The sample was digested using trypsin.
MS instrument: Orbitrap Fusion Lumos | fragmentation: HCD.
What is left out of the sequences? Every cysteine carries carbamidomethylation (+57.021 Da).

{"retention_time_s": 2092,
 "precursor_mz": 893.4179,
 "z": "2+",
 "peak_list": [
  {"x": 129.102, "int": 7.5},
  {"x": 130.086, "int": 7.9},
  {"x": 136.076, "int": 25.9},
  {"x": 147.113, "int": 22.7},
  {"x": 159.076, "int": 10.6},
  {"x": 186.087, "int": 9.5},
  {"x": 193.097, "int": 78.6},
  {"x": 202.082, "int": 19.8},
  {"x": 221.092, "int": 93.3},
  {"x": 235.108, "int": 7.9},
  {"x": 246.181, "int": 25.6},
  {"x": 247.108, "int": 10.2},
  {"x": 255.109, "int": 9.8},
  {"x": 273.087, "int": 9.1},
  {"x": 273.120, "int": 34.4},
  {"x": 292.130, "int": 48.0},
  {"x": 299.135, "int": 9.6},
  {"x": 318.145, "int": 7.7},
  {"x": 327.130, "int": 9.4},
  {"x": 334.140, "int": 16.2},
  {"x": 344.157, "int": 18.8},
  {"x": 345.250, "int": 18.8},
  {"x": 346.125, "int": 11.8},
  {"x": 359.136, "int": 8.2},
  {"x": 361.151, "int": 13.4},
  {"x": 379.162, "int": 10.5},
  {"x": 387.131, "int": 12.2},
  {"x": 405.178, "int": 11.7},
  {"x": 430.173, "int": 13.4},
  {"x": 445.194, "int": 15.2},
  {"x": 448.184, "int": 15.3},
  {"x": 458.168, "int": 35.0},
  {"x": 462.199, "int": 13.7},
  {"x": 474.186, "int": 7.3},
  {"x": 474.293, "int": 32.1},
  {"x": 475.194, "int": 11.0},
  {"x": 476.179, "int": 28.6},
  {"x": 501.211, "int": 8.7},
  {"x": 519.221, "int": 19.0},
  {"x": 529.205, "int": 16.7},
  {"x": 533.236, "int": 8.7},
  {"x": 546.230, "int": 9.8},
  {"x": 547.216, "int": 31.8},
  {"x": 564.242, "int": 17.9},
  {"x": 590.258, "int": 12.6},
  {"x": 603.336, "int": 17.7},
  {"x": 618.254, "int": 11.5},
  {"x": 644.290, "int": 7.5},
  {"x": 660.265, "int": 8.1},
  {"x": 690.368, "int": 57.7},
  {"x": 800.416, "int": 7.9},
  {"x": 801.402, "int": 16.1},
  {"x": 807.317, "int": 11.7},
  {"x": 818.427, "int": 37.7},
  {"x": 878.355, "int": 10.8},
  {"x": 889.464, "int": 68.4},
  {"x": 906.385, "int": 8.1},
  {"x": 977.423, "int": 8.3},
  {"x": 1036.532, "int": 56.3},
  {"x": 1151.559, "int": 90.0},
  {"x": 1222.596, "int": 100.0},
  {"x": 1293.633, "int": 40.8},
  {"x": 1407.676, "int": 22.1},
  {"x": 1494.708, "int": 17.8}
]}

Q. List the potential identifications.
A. GYASNAADFAQSEEVVK
Reliability: 99%
Alternative assignments: none close

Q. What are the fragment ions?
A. 129.102 y1-H2O, 130.086 y1-NH3, 136.076 immonium Y, 147.113 y1, 159.076 int(AS), 186.087 int(NA), 193.097 a2, 202.082 int(SN), 221.092 b2, 235.108 int(YA), 246.181 y2, 255.109 int(ASN-H2O), 273.120 int(ASN), 292.130 b3, 334.140 int(ADF), 344.157 int(ASNA), 345.250 y3, 346.125 int(SEE), 361.151 b4-H2O, 379.162 b4, 405.178 int(AADF), 445.194 int(SEEV), 462.199 int(DFAQ), 474.186 int(QSEE), 474.293 y4, 475.194 b5-H2O, 476.179 b5-NH3, 546.230 b6-H2O, 547.216 b6-NH3, 564.242 b6, 603.336 y5, 618.254 b7-NH3, 690.368 y6, 800.416 y7-H2O, 801.402 y7-NH3, 818.427 y7, 889.464 y8, 1036.532 y9, 1151.559 y10, 1222.596 y11, 1293.633 y12, 1407.676 y13, 1494.708 y14